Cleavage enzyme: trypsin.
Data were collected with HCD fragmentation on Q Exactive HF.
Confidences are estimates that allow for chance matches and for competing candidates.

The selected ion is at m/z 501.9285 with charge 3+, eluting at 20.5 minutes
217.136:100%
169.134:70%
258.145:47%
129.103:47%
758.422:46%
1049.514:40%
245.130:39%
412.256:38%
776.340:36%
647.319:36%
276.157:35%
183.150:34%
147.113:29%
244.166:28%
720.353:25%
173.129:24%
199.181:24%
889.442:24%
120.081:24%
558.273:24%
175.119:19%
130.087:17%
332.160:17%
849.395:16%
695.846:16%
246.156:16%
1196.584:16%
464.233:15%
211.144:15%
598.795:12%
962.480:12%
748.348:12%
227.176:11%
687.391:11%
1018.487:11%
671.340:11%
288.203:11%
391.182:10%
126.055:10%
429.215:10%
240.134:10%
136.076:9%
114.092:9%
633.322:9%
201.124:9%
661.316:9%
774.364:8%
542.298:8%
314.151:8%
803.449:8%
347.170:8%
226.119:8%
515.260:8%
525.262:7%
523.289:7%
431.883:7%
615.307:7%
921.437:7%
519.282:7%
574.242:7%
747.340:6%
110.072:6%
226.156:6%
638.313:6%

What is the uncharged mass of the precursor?
(m/z − 1.00728) × 3 = 1502.764 Da.

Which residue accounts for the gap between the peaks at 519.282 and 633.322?
Measured gap 114.040 versus residue mass 114.043: a match to asparagine (N).

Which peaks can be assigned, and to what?
258.145 [y2-H2O], 129.103 [y1-H2O], 1049.514 [y9], 647.319 [y11++], 276.157 [y2], 183.150 [a2], 147.113 [y1], 720.353 [y6], 120.081 [Imm-F], 130.087 [y1-NH3], 332.160 [internal PFS], 849.395 [y7], 695.846 [y12++], 1196.584 [y10], 464.233 [y12+++], 211.144 [b2], 598.795 [y10++], 962.480 [y8], 671.340 [internal PPFSLE], 391.182 [y3], 429.215 [internal PPFS], 633.322 [y5], 661.316 [internal PFSLES], 542.298 [b5], 314.151 [internal PFS-H2O], 525.262 [y9++], 431.883 [y11+++], 615.307 [y5-H2O], 519.282 [y4], 638.313 [y11-H2O++]

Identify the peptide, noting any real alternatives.
IPPFSLESNKDEK, 99%